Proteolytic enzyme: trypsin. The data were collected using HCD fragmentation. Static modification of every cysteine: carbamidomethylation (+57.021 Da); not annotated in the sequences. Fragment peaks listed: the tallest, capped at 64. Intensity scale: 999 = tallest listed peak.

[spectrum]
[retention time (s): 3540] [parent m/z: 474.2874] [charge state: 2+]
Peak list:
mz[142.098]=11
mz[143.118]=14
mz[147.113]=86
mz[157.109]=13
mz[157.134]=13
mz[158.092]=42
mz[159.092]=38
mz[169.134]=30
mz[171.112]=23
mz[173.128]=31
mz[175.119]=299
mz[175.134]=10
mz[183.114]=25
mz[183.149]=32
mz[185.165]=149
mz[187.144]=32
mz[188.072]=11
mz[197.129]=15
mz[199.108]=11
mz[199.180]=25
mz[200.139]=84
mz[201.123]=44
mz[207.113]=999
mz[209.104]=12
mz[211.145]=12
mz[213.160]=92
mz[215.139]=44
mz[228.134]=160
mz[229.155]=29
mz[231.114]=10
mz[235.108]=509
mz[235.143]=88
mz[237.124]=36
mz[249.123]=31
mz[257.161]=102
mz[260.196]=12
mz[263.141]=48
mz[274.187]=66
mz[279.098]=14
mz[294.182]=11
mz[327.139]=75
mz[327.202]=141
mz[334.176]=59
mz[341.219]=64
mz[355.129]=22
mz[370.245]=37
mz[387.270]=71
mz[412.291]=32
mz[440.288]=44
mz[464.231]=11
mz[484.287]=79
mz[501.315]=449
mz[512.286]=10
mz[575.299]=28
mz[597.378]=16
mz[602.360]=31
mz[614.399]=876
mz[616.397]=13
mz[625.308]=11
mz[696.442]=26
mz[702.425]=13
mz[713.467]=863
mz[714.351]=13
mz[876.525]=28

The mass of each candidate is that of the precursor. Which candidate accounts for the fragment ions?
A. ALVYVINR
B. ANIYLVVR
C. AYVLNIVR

Option C: AYVLNIVR. How many b and y ions match? 3 for A, 3 for B and 9 for C.

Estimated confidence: very high, 99%
Ion assignments: 157.109 -> y_1-H2O | 158.092 -> y_1-NH3 | 175.119 -> y_1 | 185.165 -> int VL-CO | 200.139 -> int LN-CO | 207.113 -> a_2 | 213.160 -> int VL | 228.134 -> int LN | 235.108 -> b_2 | 235.143 -> int YV-CO | 257.161 -> y_2-NH3 | 263.141 -> int YV | 274.187 -> y_2 | 327.202 -> int VLN | 334.176 -> b_3 | 341.219 -> int LNI | 370.245 -> y_3-NH3 | 387.270 -> y_3 | 440.288 -> int VLNI | 484.287 -> y_4-NH3 | 501.315 -> y_4 | 597.378 -> y_5-NH3 | 614.399 -> y_5 | 696.442 -> y_6-NH3 | 713.467 -> y_6 | 876.525 -> y_7